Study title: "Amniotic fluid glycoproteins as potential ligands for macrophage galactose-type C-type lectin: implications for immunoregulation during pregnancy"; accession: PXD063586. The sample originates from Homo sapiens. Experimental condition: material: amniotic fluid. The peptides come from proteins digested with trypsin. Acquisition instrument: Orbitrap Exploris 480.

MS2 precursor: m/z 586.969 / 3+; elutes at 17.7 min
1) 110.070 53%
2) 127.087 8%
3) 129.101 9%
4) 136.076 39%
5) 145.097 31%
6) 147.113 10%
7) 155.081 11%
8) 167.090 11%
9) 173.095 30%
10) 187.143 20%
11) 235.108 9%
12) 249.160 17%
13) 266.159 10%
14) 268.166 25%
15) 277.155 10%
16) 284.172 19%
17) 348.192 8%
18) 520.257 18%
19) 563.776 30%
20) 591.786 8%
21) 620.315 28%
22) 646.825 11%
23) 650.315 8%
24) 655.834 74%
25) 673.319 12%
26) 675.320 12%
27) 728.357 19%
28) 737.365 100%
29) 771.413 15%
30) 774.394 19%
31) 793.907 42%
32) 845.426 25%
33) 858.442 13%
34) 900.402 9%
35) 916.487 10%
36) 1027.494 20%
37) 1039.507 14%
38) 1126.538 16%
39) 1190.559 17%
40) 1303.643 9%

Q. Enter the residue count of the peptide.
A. 15 residues long.

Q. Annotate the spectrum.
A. y1 at 147.113, y2 at 284.172, y5 at 675.320, y6 at 774.394, y7 at 845.426, y8 at 1039.507, y8^2+ at 520.257, y9 at 1126.538, y9^2+ at 563.776, y10^2+ at 620.315, y11^2+ at 655.834, y12^2+ at 737.365, y13^2+ at 793.907, b2 at 173.095, y1-H2O at 129.101, y2-H2O at 266.159, y11-H2O^2+ at 646.825, y12-H2O^2+ at 728.357, b2-H2O at 155.081, b3-H2O at 268.166, a2 at 145.097, internal YA at 235.108, internal LY-CO at 249.160, internal LY at 277.155, internal LYA at 348.192, imm(H) at 110.070, imm(Y) at 136.076

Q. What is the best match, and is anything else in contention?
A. ATLYALSH(cam)AVNNYHK
Chance of being right: 90%

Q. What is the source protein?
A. Apolipoprotein B-100 (APOB, P04114), residues 440 to 454.

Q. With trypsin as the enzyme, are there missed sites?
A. Missed cleavages: none.